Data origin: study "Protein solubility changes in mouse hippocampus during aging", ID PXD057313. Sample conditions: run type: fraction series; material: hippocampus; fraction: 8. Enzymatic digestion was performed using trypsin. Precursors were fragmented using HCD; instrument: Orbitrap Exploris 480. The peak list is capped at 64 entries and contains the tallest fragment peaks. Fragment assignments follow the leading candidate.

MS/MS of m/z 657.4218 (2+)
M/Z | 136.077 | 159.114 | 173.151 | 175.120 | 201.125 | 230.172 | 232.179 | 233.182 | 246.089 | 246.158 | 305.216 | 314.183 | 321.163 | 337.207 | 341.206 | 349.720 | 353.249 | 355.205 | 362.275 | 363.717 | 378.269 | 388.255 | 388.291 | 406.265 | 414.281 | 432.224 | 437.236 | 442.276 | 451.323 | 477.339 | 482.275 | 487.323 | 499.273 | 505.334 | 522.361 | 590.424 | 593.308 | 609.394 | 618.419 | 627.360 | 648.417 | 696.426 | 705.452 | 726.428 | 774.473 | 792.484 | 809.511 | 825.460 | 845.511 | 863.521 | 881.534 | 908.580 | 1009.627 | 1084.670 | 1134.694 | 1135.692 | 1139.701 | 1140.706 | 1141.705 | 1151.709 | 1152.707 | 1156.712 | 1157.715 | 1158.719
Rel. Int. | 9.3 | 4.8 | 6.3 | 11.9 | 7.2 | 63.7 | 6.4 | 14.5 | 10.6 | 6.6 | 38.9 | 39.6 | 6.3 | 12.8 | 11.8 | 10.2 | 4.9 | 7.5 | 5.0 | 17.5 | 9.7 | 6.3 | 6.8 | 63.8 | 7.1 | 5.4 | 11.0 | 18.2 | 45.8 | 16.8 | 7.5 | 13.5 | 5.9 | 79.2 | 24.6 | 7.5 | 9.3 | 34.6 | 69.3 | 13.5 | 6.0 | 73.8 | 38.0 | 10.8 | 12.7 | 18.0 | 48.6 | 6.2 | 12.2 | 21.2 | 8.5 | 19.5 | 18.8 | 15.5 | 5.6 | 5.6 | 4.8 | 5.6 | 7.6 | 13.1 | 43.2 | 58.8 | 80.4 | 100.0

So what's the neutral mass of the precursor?
1312.829 Da, the result of (m/z minus 1.00728) times 2.

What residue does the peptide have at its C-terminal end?
K, lysine.

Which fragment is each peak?
451.323 → y1
522.361 → y2
609.394 → y3
696.426 → y4
809.511 → y5
908.580 → y6
406.265 → b1
505.334 → b2
618.419 → b3
705.452 → b4
792.484 → b5
863.521 → b6
487.323 → b2-H2O
774.473 → b5-H2O
845.511 → b6-H2O
378.269 → a1
477.339 → a2
590.424 → a3
648.417 → prec-H2O²⁺
201.125 → internal IS
305.216 → intact tag

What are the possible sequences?
(+304.21)-TVISSAK(+304.21), probability 0.99